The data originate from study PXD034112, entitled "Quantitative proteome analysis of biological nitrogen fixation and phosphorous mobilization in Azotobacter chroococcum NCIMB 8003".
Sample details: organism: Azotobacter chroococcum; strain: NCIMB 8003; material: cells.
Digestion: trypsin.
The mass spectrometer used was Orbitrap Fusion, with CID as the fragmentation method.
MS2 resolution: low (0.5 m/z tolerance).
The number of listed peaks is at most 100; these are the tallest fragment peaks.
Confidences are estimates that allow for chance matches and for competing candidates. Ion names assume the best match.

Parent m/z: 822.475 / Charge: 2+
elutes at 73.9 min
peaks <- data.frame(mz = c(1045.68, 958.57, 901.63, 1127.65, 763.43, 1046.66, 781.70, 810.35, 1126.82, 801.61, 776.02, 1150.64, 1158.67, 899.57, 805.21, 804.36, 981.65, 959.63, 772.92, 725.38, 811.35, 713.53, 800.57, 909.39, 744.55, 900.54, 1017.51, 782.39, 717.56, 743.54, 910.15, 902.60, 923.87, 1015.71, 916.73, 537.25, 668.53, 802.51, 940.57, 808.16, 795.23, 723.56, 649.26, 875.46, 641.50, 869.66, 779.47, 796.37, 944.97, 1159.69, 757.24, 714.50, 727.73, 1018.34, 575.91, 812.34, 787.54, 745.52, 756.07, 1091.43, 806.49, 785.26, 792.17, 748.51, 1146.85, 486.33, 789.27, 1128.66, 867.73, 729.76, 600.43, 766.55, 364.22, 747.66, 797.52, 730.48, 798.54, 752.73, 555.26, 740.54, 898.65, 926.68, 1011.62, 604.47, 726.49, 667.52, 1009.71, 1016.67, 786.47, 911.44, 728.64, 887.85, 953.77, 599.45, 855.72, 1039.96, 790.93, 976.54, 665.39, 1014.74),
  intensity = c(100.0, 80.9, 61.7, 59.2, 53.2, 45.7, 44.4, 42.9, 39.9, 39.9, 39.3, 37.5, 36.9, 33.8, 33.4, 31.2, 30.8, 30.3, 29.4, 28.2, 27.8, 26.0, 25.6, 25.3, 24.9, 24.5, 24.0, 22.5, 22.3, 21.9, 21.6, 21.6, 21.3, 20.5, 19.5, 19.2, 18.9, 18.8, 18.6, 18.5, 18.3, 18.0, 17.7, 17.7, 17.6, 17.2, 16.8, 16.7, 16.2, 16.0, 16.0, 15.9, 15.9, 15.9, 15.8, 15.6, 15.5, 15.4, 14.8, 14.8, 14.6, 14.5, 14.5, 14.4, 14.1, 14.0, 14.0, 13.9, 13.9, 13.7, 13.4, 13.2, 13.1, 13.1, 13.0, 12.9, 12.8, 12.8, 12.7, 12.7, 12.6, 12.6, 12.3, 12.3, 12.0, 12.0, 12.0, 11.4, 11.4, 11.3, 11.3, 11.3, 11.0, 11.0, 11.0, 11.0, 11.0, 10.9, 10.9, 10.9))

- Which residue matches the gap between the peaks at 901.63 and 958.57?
  For a gap of 56.94, the match is glycine (G), with residue mass 57.02.

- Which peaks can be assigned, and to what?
  604.47 -> y6, 717.56 -> y7, 804.36 -> y8, 901.63 -> y9, 958.57 -> y10, 1045.68 -> y11, 1158.67 -> y12, 486.33 -> b5, 599.45 -> b6, 1127.65 -> b12, 940.57 -> y10-H2O, 725.38 -> b8-H2O, 726.49 -> b8-H2O isotope, 902.60 -> y9 isotope, 959.63 -> y10 isotope, 1046.66 -> y11 isotope, 1128.66 -> b12 isotope, 1159.69 -> y12 isotope

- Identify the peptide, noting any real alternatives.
  LDGSLLSGPSLSSLVAK (0.99)

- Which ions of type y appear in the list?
  y6, y7, y8, y9, y10, y11 and y12.